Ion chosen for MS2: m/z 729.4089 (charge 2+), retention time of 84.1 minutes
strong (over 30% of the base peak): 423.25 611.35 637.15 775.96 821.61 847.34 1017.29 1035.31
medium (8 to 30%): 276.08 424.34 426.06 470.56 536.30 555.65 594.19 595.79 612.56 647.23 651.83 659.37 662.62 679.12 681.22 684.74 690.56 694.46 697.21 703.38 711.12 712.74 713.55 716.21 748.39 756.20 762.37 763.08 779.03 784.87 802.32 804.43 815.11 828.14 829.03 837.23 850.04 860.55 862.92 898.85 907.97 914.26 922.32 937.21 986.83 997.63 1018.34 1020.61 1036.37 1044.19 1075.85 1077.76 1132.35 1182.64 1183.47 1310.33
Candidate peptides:
  LVINGNPITIFQE: almost certain
Mods: none
Chemical formula: C67H108N16O20
Monoisotopic mass: 1456.7926 Da
Error: +7.3 ppm
Share of listed intensity explained: 41%
Backbone bonds with an ion: 6 of 12
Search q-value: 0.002
From protein: Glyceraldehyde-3-phosphate dehydrogenase (GAPDH, P04406)
Location: 67-79
Precursor neutral mass: 1456.803 Da
Residues whose order the peaks leave open: L1-I3, N4-N6, P7-I8, Q12-E13
Identified fragments: 276.08 [y2], 423.25 [y3], 424.34 [y3 iso1], 536.30 [y4], 594.19 [b6-NH3], 611.35 [b6], 637.15 [y5], 804.43 [b8-NH3], 821.61 [b8], 847.34 [y7], 922.32 [b9], 1035.31 [b10], 1036.37 [b10 iso1], 1132.35 [y10], 1182.64 [b11], 1183.47 [b11 iso1]

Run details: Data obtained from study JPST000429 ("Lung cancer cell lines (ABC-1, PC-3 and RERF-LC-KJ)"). Biological source: Homo sapiens. The sample: strain: RERF-LC-KJ; material: cells; health: lung adenocarcinoma. Peptides were produced with trypsin as the protease. Note that the data were acquired on LTQ Orbitrap with CID fragmentation. Fragment tolerance: 0.5 m/z.